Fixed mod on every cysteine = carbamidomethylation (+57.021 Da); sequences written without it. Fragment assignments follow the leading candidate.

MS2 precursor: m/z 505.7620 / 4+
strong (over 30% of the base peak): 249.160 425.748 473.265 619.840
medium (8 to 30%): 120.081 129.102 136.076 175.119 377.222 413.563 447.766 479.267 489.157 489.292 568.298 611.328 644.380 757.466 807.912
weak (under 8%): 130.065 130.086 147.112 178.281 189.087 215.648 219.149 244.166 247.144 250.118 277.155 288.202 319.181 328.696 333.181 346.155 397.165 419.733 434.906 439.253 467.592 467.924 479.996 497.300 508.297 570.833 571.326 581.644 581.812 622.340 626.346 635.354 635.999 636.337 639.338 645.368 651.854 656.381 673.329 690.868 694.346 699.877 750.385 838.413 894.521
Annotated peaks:
y1 +R: 175.119
y2 +L: 288.202
y5 +NNK: 644.380
y6 +I: 757.466
y7 +H: 894.521
y7 2+: 447.766
y8 2+ +V: 497.300
y9 2+ +F: 570.833
y10 2+ +E: 635.354
y11 2+ +E: 699.877
y13 2+ +SE: 807.912
y14 3+ +K: 581.644
y15 3+ +Y: 635.999
y7-NH3 2+: 439.253
y10-H2O 2+: 626.346
y11-H2O 2+: 690.868
a2: 250.118
F immonium: 120.081
Y immonium: 136.076
Proposed peptide: NYKSEEEFVHINNKLR, 0.99
PTMs: none
Chemical formula: C89H138N26O28
Matched intensity: 23%
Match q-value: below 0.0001
Source protein: Lysine--tRNA ligase (Kars1, Q99MN1)
Position in protein: 160-175
Neutral mass: 2019.019 Da
Residues whose order the peaks leave open: S4-E5, N12-K14

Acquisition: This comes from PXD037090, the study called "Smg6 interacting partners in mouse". The sample is from Mus musculus. The sample: material: chromatoid body from testis; genotype: Smg6 germ-cell conditional knockout (Ngn3-Cre); extract: DDX4 immunoprecipitation (chromatoid body isolation). Protease used: trypsin. Spectra were acquired by HCD fragmentation; the instrument was LTQ Orbitrap Elite.